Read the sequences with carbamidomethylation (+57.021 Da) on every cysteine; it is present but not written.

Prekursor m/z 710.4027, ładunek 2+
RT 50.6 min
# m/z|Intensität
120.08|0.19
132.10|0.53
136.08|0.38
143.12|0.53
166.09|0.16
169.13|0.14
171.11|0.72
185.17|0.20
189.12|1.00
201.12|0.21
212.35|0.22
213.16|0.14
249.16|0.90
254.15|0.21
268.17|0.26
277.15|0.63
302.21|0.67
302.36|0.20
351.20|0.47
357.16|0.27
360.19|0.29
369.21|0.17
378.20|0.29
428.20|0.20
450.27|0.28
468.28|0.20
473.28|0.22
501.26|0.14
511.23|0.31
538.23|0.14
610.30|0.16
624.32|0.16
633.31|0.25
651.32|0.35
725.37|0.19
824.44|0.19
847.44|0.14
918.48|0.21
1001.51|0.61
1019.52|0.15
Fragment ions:
189.12 → y2
249.16 → a2
171.11 → y2-H2O
302.21 → y3
277.15 → b2
1001.51 → b9-H2O
132.10 → y1
136.08 → immonium Y
651.32 → b5
378.20 → b3
360.19 → b3-H2O
357.16 → internal CPV
268.17 → internal PVA
633.31 → b5-H2O
473.28 → b4-H2O
201.12 → internal TV
918.48 → b8
468.28 → internal PVATV
428.20 → internal CPVA
185.17 → internal VI-CO
369.21 → internal PVAT
1019.52 → b9
847.44 → b7
213.16 → internal VI
Ranked matches:
- YITLCPVATVIGL [0.99]
Modified residues: only the fixed ones | Monoisotopic mass: 1418.7843 Da | Mass error: +4.6 ppm | Backbone bonds with an ion: 9 of 12 | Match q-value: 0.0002 | Observed mass: 1418.791 Da | Specificity: one end was not made by the enzyme

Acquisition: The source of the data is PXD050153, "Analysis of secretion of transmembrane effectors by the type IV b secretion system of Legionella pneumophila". Sample organism: Legionella pneumophila. Protease used: trypsin. MS/MS on Q Exactive, fragmentation by HCD.